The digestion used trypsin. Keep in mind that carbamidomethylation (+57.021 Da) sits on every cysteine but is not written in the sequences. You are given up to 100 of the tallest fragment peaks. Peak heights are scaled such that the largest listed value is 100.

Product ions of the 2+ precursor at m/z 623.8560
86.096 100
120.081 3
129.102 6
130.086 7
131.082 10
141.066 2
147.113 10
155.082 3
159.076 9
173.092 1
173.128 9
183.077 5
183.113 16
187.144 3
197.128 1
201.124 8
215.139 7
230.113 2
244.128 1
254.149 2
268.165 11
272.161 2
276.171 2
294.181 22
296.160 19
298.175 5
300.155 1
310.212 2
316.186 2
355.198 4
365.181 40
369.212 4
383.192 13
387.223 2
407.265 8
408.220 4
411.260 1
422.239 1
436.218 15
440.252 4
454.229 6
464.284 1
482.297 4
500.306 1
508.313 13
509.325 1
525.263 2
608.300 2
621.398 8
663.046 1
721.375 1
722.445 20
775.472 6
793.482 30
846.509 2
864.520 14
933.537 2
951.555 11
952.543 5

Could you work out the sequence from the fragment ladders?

Since the precursor at m/z 623.8560 has charge 2+, its neutral mass is 1245.697 Da.

With water plus a proton (19.018) as the starting point, the y ladder from the C-terminus reads:
y1 147.113: +128.095 = K
y2 294.181: +147.068 = F
y3 407.265: +113.084 = L/I
y4 508.313: +101.048 = T
y5 621.398: +113.085 = L/I
y6 722.445: +101.047 = T
y7 793.482: +71.037 = A
y8 864.520: +71.038 = A
y9 951.555: +87.035 = S
From the final y ion to the full peptide (MH+): 295.15 = an open gap

b series, N-terminal residue first, counted from a proton (1.007):
b 183.077: +182.070 = an open gap
b 296.160: +113.083 = L/I
b 383.192: +87.032 = S
b 454.229: +71.037 = A
b 525.263: +71.034 = A

What the steps support is [182.070 Da]LSAATLTLFK; they leave the rest open. Leu and Ile weigh the same, so both are written L.

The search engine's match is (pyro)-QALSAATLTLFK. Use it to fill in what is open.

182.070 = (pyro)-QA (calculated 182.069)
Peptide mass: 1245.697 Da (calculated).

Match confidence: 99%
Assignments: 86.10 immonium L/I, 120.08 immonium F, 129.10 y1-H2O, 130.09 y1-NH3, 131.08 internal SA-CO, 141.07 internal SA-H2O, 147.11 y1, 155.08 a2, 159.08 internal SA, 173.09 internal AT, 173.13 internal LS-CO, 183.08 b2, 183.11 internal LS-H2O, 187.14 internal TL-CO, 197.13 internal TL-H2O, 201.12 internal LS, 215.14 internal TL, 230.11 internal SAA, 244.13 internal AAT, 254.15 internal ALS-H2O, 268.17 a3, 272.16 internal ALS, 276.17 y2-H2O, 294.18 y2, 296.16 b3, 298.18 internal TLT-H2O, 316.19 internal TLT, 355.20 a4, 365.18 b4-H2O, 383.19 b4, 387.22 internal ATLT, 407.27 y3, 436.22 b5-H2O, 454.23 b5, 508.31 y4, 509.33 y4 13C, 525.26 b6, 608.30 b7-H2O, 621.40 y5, 722.45 y6, 775.47 y7-H2O, 793.48 y7, 846.51 y8-H2O, 864.52 y8, 933.54 y9-H2O, 951.56 y9, 952.54 y9 13C